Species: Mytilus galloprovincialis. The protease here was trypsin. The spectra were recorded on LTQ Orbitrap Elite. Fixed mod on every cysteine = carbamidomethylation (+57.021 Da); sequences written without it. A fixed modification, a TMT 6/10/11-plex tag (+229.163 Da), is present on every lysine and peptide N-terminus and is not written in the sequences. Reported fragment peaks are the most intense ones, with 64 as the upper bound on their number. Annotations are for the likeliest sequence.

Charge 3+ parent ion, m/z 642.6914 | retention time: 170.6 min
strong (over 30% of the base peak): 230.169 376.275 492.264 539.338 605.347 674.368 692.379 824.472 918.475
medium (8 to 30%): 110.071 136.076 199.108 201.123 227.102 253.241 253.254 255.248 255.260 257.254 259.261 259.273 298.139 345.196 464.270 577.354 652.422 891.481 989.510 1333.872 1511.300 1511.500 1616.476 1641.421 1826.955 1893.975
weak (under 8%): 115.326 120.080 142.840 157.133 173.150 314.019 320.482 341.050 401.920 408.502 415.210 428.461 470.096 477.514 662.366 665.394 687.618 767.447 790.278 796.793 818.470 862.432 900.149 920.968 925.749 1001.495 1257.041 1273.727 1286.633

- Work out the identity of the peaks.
  y1 +K 376.275; y2 +Y 539.338; y3 +L 652.422; y4 +D 767.447; y5 +G 824.472; b1 +D 345.196; b2 +F 492.264; b3 +L 605.347; b4 +S 692.379; b6 +PE 918.475; b7 +A 989.510; b4-H2O 674.368; a2 464.270; a3 577.354; internal PE-CO 199.108; internal LS 201.123; internal PE 227.102; internal PEA 298.139; immonium F 120.080; immonium Y 136.076; cleaved tag 230.169

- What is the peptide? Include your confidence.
  1) DFLSPEALGDLYK - 0.99

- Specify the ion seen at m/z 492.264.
  That's b2 at m/z 492.264, in other words the first 2 residues (DF), charge 1+.

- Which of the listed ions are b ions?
  b1, b2, b3, b4, b6 and b7.

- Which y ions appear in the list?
  y1, y2, y3, y4 and y5.